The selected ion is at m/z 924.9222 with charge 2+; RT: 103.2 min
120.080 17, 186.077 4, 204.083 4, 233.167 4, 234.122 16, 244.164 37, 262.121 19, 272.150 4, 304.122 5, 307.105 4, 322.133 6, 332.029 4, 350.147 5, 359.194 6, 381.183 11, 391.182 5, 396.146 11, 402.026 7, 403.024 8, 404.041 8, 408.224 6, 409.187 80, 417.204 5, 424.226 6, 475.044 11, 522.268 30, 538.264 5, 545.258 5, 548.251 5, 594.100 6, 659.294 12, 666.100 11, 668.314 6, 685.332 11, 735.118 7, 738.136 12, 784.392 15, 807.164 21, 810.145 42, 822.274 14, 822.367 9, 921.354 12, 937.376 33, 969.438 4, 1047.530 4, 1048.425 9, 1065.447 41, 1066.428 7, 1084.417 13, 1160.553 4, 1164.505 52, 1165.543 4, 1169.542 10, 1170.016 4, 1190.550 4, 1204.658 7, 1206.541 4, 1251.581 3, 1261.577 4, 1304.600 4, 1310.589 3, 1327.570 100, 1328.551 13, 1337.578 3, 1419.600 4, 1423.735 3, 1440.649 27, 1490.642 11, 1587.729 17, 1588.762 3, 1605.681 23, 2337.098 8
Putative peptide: NFFIYVQDYNDADPK [99%]
Modifications: none
Molecular formula: C86H117N19O27
Theoretical neutral mass: 1847.8366 Da
Precursor error: -3.7 ppm
Matched intensity: 64%
Precursor neutral mass: 1847.830 Da
Stretches of unproven order: N1-F2, P14-K15
Ions assigned:
- 120.080: Imm-F
- 234.122: a2+
- 244.164: y2+
- 262.121: b2+
- 359.194: y3+
- 391.182: b3-H2O+
- 408.224: internal FFI
- 409.187: b3+
- 522.268: b4+
- 545.258: y5+
- 659.294: y6+
- 668.314: b5-NH3+
- 685.332: b5+
- 784.392: b6+
- 822.367: y7+
- 937.376: y8+
- 1048.425: y9-NH3+
- 1065.447: y9+
- 1164.505: y10+
- 1190.550: b9+
- 1304.600: b10+
- 1327.570: y11+
- 1419.600: b11+
- 1440.649: y12+
- 1490.642: b12+
- 1587.729: y13+
- 1605.681: b13+

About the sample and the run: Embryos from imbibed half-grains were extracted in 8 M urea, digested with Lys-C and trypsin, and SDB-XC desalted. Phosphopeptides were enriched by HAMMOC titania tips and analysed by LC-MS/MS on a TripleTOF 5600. Cleavage enzyme: trypsin. The measurements were made on TripleTOF 5600.